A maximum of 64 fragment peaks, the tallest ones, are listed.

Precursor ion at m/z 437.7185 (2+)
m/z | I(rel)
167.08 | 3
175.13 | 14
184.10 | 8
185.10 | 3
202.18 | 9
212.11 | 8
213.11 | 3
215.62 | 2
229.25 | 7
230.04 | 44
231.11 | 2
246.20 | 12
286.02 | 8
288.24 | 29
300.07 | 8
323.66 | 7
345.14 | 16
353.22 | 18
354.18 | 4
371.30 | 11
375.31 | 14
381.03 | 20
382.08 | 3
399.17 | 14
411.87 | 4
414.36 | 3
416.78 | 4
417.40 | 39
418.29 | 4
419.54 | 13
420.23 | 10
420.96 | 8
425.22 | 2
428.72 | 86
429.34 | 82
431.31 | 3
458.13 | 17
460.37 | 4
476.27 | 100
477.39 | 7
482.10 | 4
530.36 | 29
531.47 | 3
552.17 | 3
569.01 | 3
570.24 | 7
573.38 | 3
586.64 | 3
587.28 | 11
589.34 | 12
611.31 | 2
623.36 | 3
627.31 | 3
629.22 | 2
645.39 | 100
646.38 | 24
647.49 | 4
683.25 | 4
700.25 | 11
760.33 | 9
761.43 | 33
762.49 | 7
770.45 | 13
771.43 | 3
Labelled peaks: y(5) = 645.39, prec-H2O(2+) = 428.72, b(2) = 230.04, y(3) = 417.40, y(2) = 288.24, y(4) = 530.36, y(5)+i = 646.38, b(4) = 458.13, b(3) = 345.14, y(1) = 175.13, y(3)-H2O = 399.17, b(5) = 587.28, b(6) = 700.25, a(2) = 202.18, y(6) = 760.33, b(2)-H2O = 212.11, b(5)-NH3 = 570.24, y(3)+i = 418.29, b(6)-NH3 = 683.25, y(5)-H2O = 627.31, y(4)+i = 531.47
Proposed sequence: NDDLEIR
Posterior probability: 0.99
Elemental formula: C35H59N11O15
Calculated monoisotopic mass: 873.4192 Da
Matched intensity: 51%
Backbone bonds with an ion: 6 of 6
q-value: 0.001
Order not shown by the fragments: none

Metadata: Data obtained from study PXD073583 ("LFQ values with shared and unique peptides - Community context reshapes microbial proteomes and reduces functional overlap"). Recorded for this sample: medium: YCFA medium. Cleaved with trypsin. Frag. method: CID. The fragment scans are low resolution (about ±0.5 m/z).